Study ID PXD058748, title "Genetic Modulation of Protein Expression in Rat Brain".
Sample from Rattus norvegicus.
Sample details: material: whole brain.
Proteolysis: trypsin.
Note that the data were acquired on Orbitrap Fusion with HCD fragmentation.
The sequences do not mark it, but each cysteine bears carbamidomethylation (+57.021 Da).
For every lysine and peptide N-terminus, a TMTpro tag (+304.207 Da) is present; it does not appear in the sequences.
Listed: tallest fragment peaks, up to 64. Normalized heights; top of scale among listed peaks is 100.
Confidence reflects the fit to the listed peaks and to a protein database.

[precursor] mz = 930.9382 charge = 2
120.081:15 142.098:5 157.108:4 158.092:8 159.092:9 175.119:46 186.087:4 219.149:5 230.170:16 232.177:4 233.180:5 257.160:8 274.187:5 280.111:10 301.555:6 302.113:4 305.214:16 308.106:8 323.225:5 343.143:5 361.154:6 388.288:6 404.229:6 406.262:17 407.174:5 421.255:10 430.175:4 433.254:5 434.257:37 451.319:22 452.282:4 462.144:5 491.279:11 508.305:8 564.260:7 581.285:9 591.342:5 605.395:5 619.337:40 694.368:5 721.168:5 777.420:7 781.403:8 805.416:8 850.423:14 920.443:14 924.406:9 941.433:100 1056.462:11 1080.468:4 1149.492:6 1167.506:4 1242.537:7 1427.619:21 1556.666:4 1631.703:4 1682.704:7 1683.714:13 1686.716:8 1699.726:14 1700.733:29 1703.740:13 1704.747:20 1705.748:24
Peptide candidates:
- EGQWDCSLCFVR	high, 99%
Formula: C74[13C]7H122N20[15N]2O24S2
Calculated mass: 1859.8619 Da
Mass error: -0.0 ppm
Cleavages seen: 11 of 11
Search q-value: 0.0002
From protein: E3 SUMO-protein ligase RanBP2 (Ranbp2, A0A8I5YC36)
Position in protein: 1597-1608
Neutral mass: 1859.862 Da
Ions assigned: immonium F = 120.08; y(1)-H2O = 157.11; y(1)-NH3 = 158.09; immonium W = 159.09; y(1) = 175.12; internal-GQ = 186.09; y(2)-NH3 = 257.16; y(2) = 274.19; internal-CF-CO = 280.11; internal-WD = 302.11; cleaved tag = 305.21; internal-CF = 308.11; internal-CSL-H2O = 343.14; internal-CSL = 361.15; y(3)-NH3 = 404.23; a(1) = 406.26; internal-CFV = 407.17; y(3) = 421.26; internal-QWD = 430.18; b(1) = 434.26; internal-WDC = 462.14; b(2) = 491.28; y(4)-NH3 = 564.26; y(4) = 581.29; a(3) = 591.34; b(3) = 619.34; y(5) = 694.37; a(4) = 777.42; y(6) = 781.40; b(4) = 805.42; b(5) = 920.44; y(7)-NH3 = 924.41; y(7) = 941.43; y(8) = 1056.46; b(6) = 1080.47; b(7)-H2O = 1149.49; b(7) = 1167.51; y(9) = 1242.54; y(11) = 1427.62